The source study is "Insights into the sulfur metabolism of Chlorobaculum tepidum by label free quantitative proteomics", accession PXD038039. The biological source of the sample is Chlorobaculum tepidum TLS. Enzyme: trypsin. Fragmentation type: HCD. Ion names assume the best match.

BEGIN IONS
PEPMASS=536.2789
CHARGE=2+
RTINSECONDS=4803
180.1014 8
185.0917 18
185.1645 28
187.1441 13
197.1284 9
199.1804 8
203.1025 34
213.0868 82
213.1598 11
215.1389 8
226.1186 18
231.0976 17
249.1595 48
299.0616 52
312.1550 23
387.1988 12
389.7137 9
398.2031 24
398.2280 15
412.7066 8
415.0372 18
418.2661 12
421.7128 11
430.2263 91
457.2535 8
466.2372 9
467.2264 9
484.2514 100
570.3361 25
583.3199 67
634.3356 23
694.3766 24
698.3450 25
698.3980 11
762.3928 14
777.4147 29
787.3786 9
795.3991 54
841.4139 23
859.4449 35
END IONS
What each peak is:
249.1595	a2
312.1550	internal PDV
387.1988	y3
398.2031	y7²⁺
466.2372	y4-H2O
467.2264	y4-NH3
484.2514	y4
583.3199	y5
698.3450	y6
795.3991	y7
Proposed peptide: YLPDVPPDR (99%)
Calculated monoisotopic mass: 1070.5397 Da
Mass error: +3.3 ppm
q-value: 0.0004
Residues the ladder does not order: Y1-L2, P7-R9